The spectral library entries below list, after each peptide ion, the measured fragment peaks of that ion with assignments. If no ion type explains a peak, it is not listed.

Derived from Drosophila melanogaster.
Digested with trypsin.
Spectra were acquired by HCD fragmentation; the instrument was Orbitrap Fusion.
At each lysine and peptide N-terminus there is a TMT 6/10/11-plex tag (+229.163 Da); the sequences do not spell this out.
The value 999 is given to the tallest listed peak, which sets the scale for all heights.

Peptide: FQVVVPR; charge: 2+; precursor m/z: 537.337
• m/z 120.081 intensity 29 ion immonium F
• m/z 157.108 intensity 22 ion y1-H2O
• m/z 158.092 intensity 73 ion y1-NH3
• m/z 175.119 intensity 280 ion y1
• m/z 200.139 intensity 21 ion int QV-CO
• m/z 228.134 intensity 35 ion int QV
• m/z 230.170 intensity 535 ion cleaved tag
• m/z 254.161 intensity 24 ion y2-H2O
• m/z 255.145 intensity 535 ion y2-NH3
• m/z 272.172 intensity 340 ion y2
• m/z 327.202 intensity 60 ion int QVV
• m/z 349.243 intensity 147 ion a1
• m/z 354.213 intensity 65 ion y3-NH3
• m/z 371.240 intensity 76 ion y3
• m/z 377.238 intensity 232 ion b1
• m/z 426.271 intensity 23 ion int QVVV
• m/z 470.308 intensity 124 ion y4
• m/z 477.302 intensity 51 ion a2
• m/z 505.297 intensity 536 ion b2
• m/z 528.333 intensity 24 ion parent-H2O++
• m/z 528.822 intensity 33 ion parent-NH3++
• m/z 569.377 intensity 145 ion y5
• m/z 576.371 intensity 158 ion a3
• m/z 604.365 intensity 886 ion b3
• m/z 675.439 intensity 80 ion a4
• m/z 680.407 intensity 32 ion y6-NH3
• m/z 697.436 intensity 278 ion y6
• m/z 703.434 intensity 999 ion b4
• m/z 774.508 intensity 61 ion a5
• m/z 802.503 intensity 474 ion b5
Probability correct: 0.99

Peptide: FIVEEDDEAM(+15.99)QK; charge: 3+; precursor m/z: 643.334
• m/z 120.081 intensity 107 ion immonium F
• m/z 230.170 intensity 999 ion cleaved tag
• m/z 326.188 intensity 36 ion y3++
• m/z 342.093 intensity 43 ion int EDD-H2O
• m/z 360.104 intensity 41 ion int EDD
• m/z 376.275 intensity 701 ion y1
• m/z 377.238 intensity 111 ion b1
• m/z 487.307 intensity 173 ion y2-NH3
• m/z 490.322 intensity 283 ion b2
• m/z 504.334 intensity 319 ion y2
• m/z 587.371 intensity 185 ion y3-CH4SO
• m/z 589.391 intensity 302 ion b3
• m/z 651.367 intensity 80 ion y3
• m/z 658.408 intensity 84 ion y4-CH4SO
• m/z 718.433 intensity 286 ion b4
• m/z 847.477 intensity 86 ion b5
• m/z 962.504 intensity 109 ion b6
• m/z 1077.530 intensity 236 ion b7
• m/z 1178.576 intensity 35 ion a8
• m/z 1206.573 intensity 86 ion b8
Probability correct: 0.90